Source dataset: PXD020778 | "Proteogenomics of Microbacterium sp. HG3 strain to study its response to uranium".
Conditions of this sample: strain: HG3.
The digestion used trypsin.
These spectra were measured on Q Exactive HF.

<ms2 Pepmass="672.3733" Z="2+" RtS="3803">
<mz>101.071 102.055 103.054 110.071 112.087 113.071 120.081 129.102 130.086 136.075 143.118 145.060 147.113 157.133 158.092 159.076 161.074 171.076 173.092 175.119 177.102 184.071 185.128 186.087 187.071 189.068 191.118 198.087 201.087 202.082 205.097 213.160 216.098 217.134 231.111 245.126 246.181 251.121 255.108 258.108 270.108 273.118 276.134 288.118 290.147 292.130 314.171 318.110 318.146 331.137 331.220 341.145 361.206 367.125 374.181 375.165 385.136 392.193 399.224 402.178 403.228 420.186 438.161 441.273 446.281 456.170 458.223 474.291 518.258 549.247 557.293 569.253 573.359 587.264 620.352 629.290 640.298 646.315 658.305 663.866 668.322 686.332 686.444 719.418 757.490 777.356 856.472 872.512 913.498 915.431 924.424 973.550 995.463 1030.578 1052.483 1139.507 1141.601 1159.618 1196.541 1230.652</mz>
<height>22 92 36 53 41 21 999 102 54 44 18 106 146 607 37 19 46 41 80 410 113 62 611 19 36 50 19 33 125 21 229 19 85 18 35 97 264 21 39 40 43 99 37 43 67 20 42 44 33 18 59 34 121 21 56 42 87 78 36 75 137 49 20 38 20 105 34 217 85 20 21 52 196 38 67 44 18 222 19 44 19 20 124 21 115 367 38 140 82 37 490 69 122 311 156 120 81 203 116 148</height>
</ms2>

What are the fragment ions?
147.113,y1
246.181,y2
361.206,y3
474.291,y4
573.359,y5
686.444,y6
872.512,y8
973.550,y9
1030.578,y10
1159.618,y11
1230.652,y12
185.128,b2
314.171,b3
587.264,b6
658.305,b7
129.102,y1-H2O
130.086,y1-NH3
1141.601,y11-H2O
569.253,b6-H2O
640.298,b7-H2O
157.133,a2
663.866,parent-NH3++
258.108,int(AEG)
270.108,int(EGT-H2O)
288.118,int(EGT)
399.224,int(DALV)
441.273,int(LVLD)
102.055,imm. E

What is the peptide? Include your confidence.
IAEGTDALVLDVK
Match probability: 99%
Could also be: n/a
Looks chimeric with: FGSGAFMQDIDR, 2+, precursor 672.31. Ions: y1 175.119, b2 205.097, y2 290.147, b3 292.130, y3 403.228, b5 420.186, y4 518.258, y5 646.315, y6 777.356, y7 924.424, y8 995.463, y9 1052.483, y10 1139.507, y11 1196.541